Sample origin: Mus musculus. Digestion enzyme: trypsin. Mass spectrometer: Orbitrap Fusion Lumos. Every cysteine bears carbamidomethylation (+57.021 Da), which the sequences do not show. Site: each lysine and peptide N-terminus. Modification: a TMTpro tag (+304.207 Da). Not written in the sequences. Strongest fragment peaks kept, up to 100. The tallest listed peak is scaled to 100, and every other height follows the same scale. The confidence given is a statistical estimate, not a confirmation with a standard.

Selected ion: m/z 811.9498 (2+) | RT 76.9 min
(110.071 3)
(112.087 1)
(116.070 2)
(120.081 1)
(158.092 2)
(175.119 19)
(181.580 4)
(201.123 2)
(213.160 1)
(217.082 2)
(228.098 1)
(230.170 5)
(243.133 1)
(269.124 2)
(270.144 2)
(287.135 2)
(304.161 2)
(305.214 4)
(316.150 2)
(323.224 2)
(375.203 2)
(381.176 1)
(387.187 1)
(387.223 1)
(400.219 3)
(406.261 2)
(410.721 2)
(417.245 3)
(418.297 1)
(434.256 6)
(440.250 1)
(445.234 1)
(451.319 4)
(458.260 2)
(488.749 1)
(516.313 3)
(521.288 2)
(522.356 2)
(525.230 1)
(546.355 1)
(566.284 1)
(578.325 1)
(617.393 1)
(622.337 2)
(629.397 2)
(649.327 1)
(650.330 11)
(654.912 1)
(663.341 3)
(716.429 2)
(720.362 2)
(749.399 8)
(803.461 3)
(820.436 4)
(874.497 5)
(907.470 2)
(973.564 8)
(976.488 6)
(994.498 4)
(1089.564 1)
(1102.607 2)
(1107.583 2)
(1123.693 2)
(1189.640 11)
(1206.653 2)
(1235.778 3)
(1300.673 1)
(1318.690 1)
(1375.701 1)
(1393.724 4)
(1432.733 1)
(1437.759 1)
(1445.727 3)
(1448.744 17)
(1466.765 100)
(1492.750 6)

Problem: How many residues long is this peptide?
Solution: 12 residues in total.

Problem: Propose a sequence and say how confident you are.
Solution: ESEVASSLVLER (confident)

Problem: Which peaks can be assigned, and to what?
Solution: 175.119 is y1; 304.161 is y2; 417.245 is y3; 516.313 is y4; 629.397 is y5; 716.429 is y6; 803.461 is y7; 874.497 is y8; 973.564 is y9; 1102.607 is y10; 1189.640 is y11; 434.256 is b1; 521.288 is b2; 650.330 is b3; 749.399 is b4; 820.436 is b5; 907.470 is b6; 994.498 is b7; 1107.583 is b8; 1206.653 is b9; 158.092 is y1-NH3; 287.135 is y2-NH3; 400.219 is y3-NH3; 976.488 is b7-H2O; 1089.564 is b8-H2O; 406.261 is a1; 622.337 is a3; 316.150 is internal-SEV; 387.187 is internal-SEVA; 387.223 is internal-SSLV; 112.087 is imm R-NH3; 305.214 is whole tag

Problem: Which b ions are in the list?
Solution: b1, b2, b3, b4, b5, b6, b7, b8 and b9.

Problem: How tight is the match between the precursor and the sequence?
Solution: Theory gives m/z 811.9497; the error is then +0.2 ppm.